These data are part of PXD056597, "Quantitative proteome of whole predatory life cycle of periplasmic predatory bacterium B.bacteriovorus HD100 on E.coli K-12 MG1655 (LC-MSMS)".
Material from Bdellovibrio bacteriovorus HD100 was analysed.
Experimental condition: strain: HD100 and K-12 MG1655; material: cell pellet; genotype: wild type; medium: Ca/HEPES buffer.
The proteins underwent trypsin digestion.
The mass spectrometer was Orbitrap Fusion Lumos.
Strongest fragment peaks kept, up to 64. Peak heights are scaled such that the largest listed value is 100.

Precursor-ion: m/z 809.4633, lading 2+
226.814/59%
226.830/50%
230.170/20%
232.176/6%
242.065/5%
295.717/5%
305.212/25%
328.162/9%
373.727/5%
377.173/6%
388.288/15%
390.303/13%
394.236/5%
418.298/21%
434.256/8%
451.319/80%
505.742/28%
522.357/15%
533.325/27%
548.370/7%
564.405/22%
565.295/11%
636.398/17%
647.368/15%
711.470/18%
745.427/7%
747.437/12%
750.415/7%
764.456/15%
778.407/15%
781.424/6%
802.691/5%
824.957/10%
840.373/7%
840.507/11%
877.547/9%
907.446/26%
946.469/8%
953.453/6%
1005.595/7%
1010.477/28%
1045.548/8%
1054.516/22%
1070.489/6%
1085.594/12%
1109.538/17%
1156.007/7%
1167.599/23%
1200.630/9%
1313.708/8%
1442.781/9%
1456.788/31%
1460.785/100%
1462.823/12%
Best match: [+304.2071]-IDNMEFLK[+304.2071]
Posterior probability: 0.99
Calculated mass: 1616.9093 Da
Bond coverage: 7 of 7
Protein's organism: Bdellovibrio bacteriovorus
Measured neutral mass: 1616.912 Da
Peak labels: {"451.32": "y1", "533.33": "b2", "907.45": "b5", "305.21": "whole tag", "1167.60": "b7", "1054.52": "b6", "564.41": "y2", "418.30": "b1", "711.47": "y3", "778.41": "b4", "647.37": "b3", "390.30": "a1", "1085.59": "y6", "840.51": "y4", "1200.63": "y7", "750.42": "a4"}